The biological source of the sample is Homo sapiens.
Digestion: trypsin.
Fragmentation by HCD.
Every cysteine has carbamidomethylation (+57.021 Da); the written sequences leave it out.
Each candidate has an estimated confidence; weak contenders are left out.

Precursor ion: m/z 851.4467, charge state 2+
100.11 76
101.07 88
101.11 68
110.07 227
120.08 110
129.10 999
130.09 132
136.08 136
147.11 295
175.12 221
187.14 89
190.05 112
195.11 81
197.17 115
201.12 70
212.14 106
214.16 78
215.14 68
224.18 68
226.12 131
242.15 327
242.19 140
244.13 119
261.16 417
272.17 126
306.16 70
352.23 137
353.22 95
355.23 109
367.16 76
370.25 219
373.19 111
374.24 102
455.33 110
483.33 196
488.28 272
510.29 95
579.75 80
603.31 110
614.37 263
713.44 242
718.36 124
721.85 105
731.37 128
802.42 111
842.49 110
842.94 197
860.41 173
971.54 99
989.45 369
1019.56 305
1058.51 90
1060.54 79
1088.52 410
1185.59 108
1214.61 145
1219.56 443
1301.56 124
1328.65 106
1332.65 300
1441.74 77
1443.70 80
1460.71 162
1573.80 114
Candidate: KLQLMVEEQDNLNK [high]
Molecular formula: C72H124N20O25S
Monoisotopic mass: 1700.8767 Da
Precursor error: +1.2 ppm
From protein: GRIP and coiled-coil domain-containing protein 2 (GCC2, Q8IWJ2)
Position in protein: 730-743
Organism: Homo sapiens
Observed mass: 1700.879 Da
Ion assignments:
101.07  imm(Q)
101.11  a1
129.10  y1-18
130.09  y1-17
147.11  y1
214.16  int. LQ-28
224.18  b2-18
242.15  int. LQ
242.19  b2
244.13  y2-17
261.16  y2
352.23  b3-18
353.22  b3-17
355.23  int. LQL
370.25  b3
373.19  int. QLM
374.24  y3
455.33  a4
483.33  b4
488.28  y4
603.31  y5
614.37  b5
713.44  b6
721.85  y12-18^2+
731.37  y6
842.94  p-17^2+
860.41  y7
989.45  y8
1088.52  y9
1214.61  b10
1219.56  y10
1328.65  b11
1332.65  y11
1441.74  b12
1460.71  y12
1573.80  y13